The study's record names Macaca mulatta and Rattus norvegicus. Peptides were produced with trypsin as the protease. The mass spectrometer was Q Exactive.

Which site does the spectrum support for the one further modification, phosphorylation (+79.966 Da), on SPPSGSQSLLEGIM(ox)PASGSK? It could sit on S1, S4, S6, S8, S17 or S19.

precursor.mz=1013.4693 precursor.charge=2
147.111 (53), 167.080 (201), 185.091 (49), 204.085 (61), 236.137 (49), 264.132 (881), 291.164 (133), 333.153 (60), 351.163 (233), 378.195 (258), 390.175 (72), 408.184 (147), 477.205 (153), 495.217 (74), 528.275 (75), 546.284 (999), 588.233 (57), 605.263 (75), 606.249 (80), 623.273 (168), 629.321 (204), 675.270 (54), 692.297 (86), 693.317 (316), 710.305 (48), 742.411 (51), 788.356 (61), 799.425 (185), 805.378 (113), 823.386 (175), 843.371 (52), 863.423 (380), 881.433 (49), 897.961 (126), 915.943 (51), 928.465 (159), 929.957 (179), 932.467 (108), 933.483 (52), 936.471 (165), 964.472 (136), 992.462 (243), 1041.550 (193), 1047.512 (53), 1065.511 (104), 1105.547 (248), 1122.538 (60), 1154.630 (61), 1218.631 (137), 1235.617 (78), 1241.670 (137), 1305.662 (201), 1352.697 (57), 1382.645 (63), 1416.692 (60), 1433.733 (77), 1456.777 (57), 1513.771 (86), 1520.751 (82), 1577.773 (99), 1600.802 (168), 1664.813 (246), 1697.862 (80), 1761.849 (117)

Fits S1, not S4: y19++ at 929.957, y17 at 1664.813 and y18 at 1761.849. For y19++ at 929.957, y17 at 1664.813 and y18 at 1761.849, S1 gives a match and placement on S6 gives none. The ion evidence from y19++ at 929.957, y13 at 1305.662 and y17 at 1664.813 matches a modified S1 and not a modification on S8. Modified at S1: S(ph)PPSGSQSLLEGIM(ox)PASGSK.

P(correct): 90%
Fragment assignments: y1 147.111, b2-H3PO4 167.080, int(PS) 185.091, b3-H3PO4 264.132, y3 291.164, b4-H3PO4 351.163, y4 378.195, b5-H3PO4 408.184, b6-H3PO4 495.217, y6-H2O 528.275, y6 546.284, b7-H3PO4 623.273, y7-CH4SO 629.321, y7 693.317, b8-H3PO4 710.305, y9-CH4SO 799.425, b9-H3PO4 823.386, y9 863.423, y18++ 881.433, y19-CH4SO++ 897.961, y10-CH4SO 928.465, y19++ 929.957, b10-H3PO4 936.471, precursor-H3PO4++ 964.472, y10 992.462, y11-CH4SO 1041.550, b11-H3PO4 1065.511, y11 1105.547, b12-H3PO4 1122.538, y12-CH4SO 1154.630, y12 1218.631, b13-H3PO4 1235.617, y13-CH4SO 1241.670, y13 1305.662, b14-H3PO4 1382.645, y14-NH3 1416.692, y14 1433.733, y16-CH4SO 1513.771, y15 1520.751, y16 1577.773, y17-CH4SO 1600.802, y17 1664.813, y18-CH4SO 1697.862, y18 1761.849